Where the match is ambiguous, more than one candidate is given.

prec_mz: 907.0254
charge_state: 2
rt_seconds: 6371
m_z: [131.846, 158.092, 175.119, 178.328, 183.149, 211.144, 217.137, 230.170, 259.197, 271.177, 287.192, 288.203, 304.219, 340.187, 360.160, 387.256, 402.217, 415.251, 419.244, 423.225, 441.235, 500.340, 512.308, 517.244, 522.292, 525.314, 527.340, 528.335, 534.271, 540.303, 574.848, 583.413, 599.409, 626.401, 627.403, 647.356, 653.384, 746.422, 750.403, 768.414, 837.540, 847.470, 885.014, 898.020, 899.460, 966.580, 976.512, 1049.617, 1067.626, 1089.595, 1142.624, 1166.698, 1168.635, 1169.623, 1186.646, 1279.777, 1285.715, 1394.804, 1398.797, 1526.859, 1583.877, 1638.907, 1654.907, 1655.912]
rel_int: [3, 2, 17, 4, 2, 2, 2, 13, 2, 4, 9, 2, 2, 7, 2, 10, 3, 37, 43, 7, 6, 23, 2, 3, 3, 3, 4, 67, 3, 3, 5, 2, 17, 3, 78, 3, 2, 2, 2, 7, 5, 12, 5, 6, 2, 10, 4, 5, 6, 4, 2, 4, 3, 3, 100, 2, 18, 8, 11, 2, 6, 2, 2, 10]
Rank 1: [+229.1629]-GQLVPLETVLDMLR
Confidence: 99%
Lower-ranked matches: none in contention
Modifications: a TMT 6/10/11-plex tag on the N-terminus; Theoretical neutral mass: 1812.0382 Da; Mass error: -1.1 ppm; Matched intensity: 88%; Protein match: Adenylate kinase isoenzyme 1 (AK1, P00568); Residues: 64-77; Protein's organism: Homo sapiens; Order not shown by the fragments: none
Fragment ions:
y10	1186.65
b4	627.40
b3	528.34
y3	419.24
b2	415.25
a3	500.34
y11	1285.72
a4	599.41
y1	175.12
intact tag	230.17
y7	847.47
y12	1398.80
a2	387.26
b7	966.58
b1	287.19
b11	1394.80
int PLE	340.19
b8	1067.63
precursor-H2O++	898.02
int PLET	441.24
b6	837.54
b8-H2O	1049.62
y8	976.51
y2-NH3	271.18
y9	1089.60
b9	1166.70
y4	534.27
y10-NH3	1169.62
y3-NH3	402.22
y4-NH3	517.24
y10-H2O	1168.64
int PLETV	540.30
y5	647.36
y13	1526.86
int PL-CO	183.15
a1	259.20
y1-NH3	158.09
y6	746.42
int PL	211.14
y2	288.20
b10	1279.78
int PLETVL	653.38
int LDM	360.16

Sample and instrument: Sample from Homo sapiens. Recorded for this sample: material: cultured cells. Proteolysis: trypsin. The fragmentation method was HCD, and the measurements were made on Orbitrap Fusion Lumos.